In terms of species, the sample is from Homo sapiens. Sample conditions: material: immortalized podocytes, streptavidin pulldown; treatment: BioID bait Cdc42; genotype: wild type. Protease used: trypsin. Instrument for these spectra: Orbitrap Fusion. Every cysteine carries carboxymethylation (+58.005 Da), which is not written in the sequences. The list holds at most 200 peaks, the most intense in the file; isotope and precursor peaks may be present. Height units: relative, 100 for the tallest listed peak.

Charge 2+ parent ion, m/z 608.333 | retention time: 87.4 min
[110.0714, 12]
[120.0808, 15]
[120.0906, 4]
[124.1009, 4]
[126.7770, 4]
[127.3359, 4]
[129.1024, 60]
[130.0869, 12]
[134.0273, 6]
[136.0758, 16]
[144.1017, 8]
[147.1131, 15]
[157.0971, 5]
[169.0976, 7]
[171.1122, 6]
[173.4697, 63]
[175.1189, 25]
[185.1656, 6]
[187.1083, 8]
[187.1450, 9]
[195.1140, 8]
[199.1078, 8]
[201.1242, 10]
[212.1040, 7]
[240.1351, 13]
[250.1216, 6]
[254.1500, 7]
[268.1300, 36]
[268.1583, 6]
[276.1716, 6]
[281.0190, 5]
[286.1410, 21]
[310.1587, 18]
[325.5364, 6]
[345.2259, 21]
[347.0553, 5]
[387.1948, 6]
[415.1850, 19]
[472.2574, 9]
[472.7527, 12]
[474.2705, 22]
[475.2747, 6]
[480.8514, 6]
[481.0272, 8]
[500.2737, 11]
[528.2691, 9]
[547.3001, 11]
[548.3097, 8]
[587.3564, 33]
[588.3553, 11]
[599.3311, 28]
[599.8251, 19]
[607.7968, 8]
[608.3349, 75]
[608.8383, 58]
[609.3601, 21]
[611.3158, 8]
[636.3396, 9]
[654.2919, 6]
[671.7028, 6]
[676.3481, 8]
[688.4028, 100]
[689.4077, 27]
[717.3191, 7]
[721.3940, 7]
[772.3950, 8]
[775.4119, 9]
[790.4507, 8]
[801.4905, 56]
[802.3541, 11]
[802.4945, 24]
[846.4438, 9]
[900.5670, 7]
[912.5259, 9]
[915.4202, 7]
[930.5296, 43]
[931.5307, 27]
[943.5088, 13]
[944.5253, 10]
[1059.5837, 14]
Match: (fo)-KEELTLEGIR
Assignment confidence: fair
Runners-up: K(fo)EELTLEGIR (speculative)
Ion assignments (first sequence):
y6	688.4028
parent^2	608.3349
a1	129.1024
parent^2+i	608.8383
y7	801.4905
y8	930.5296
b2-H2O	268.1300
y5	587.3564
parent-H2O^2	599.3311
y8+i	931.5307
y6+i	689.4077
y1	175.1189
y7+i	802.4945
y4	474.2705
b2	286.1410
y3	345.2259
parent-NH3^2	599.8251
b3	415.1850
y9	1059.5837
y5+i	588.3553
a4	500.2737
b4	528.2691
y8-H2O	912.5259
y4+i	475.2747
int. GI	171.1122
b1	157.0971